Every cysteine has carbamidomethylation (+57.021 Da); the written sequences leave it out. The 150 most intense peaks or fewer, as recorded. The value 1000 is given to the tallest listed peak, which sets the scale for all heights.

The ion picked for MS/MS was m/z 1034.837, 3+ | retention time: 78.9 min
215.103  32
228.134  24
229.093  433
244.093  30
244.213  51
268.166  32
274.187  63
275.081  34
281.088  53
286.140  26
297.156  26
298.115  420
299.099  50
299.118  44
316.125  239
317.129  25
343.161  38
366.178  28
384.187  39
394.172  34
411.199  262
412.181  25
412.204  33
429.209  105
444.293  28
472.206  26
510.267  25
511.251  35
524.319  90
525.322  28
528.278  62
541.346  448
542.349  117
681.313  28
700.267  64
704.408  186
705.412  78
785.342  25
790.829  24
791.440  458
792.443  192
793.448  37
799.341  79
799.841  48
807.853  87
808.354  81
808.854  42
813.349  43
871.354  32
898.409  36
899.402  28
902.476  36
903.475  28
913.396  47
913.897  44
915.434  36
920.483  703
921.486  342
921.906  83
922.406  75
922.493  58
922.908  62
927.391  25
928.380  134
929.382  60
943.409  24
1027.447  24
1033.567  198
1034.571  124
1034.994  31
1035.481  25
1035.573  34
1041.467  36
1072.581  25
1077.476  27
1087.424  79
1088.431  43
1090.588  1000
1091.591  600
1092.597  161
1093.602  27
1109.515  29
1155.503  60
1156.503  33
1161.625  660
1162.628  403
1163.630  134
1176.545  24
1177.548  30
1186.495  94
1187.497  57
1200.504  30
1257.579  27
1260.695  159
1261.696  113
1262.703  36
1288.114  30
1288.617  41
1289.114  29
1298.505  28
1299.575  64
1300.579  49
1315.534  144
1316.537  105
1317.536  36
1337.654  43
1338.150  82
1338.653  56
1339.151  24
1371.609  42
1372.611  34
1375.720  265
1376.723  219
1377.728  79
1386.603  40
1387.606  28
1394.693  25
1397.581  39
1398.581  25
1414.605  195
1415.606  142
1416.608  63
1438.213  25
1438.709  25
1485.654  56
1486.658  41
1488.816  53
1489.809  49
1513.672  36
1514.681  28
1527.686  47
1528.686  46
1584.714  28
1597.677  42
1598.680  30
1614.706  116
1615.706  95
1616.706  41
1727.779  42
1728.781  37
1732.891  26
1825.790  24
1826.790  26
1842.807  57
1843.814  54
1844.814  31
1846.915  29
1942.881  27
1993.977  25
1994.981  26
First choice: NNSIVCNIGHFDNEIDVAGIESYPGIVR - almost certain
PTMs: only the fixed ones
Matched intensity: 78%
Protein's organism: Entamoeba histolytica
Assignments:
mz,ion
1090.59,y10
920.48,y8
1161.63,y11
1091.59,y10 isotope
791.44,y7
541.35,y5
229.09,b2
298.12,b3-H2O
1162.63,y11 isotope
921.49,y8 isotope
1375.72,y13
411.20,b4-H2O
316.13,b3
1376.72,y13 isotope
792.44,y7 isotope
704.41,y6
1092.60,y10 2nd isotope
1260.70,y12
1163.63,y11 2nd isotope
542.35,y5 isotope
1614.71,b14
1261.70,y12 isotope
429.21,b4
1615.71,b14 isotope
524.32,y5-NH3
807.85,b14++
921.91,b16++
1338.15,y24++ isotope
808.35,b14++ isotope
1377.73,y13 2nd isotope
799.34,b14-NH3++
705.41,y6 isotope
922.41,b16++ isotope
274.19,y2
528.28,b5
922.91,b16++ 2nd isotope
922.49,y8 2nd isotope
1842.81,b16
1338.65,y24++ 2nd isotope
1485.65,b13
1843.81,b16 isotope
1488.82,y14
299.10,b3-NH3
1489.81,y14 isotope
799.84,b14-NH3++ isotope
913.40,b16-NH3++
299.12,b3-H2O isotope
913.90,b16-NH3++ isotope
1337.65,y24++
1727.78,b15
1371.61,b12
1597.68,b14-NH3
808.85,b14++ 2nd isotope
1616.71,b14 2nd isotope
1486.66,b13 isotope
1288.62,y23++ isotope
343.16,internal DVAG
793.45,y7 2nd isotope
1728.78,b15 isotope
1262.70,y12 2nd isotope
898.41,b8-NH3
902.48,y8-H2O
915.43,b8
511.25,b5-NH3
275.08,internal CN
1372.61,b12 isotope
412.20,b4-H2O isotope
215.10,internal DV
268.17,internal PGI
1844.81,b16 2nd isotope
1288.11,y23++
244.09,internal NE
1598.68,b14-NH3 isotope
1289.11,y23++ 2nd isotope
1846.92,y17
1109.52,b10
903.48,y8-H2O isotope
444.29,y4
525.32,y5-NH3 isotope
1093.60,y10 3rd isotope
1994.98,y18 isotope
286.14,internal DVA
1826.79,b16-NH3 isotope
472.21,internal DNEI
510.27,b5-H2O
1993.98,y18
317.13,b3 isotope
412.18,b4-NH3
1072.58,y10-H2O
228.13,internal NI
1339.15,y24++ 3rd isotope
1825.79,b16-NH3

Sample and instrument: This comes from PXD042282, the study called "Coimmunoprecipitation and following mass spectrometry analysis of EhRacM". The sample was prepared from Entamoeba histolytica HM-1:IMSS. Recorded for this sample: strain: HM-1:IMSS; material: trophozoites; genotype: empty vector (pEhEx-HA mock); treatment: DSP crosslinking; medium: BIS medium; extract: anti-HA co-immunoprecipitation eluate. Digestion was done with trypsin. Acquisition instrument: Orbitrap Fusion Lumos.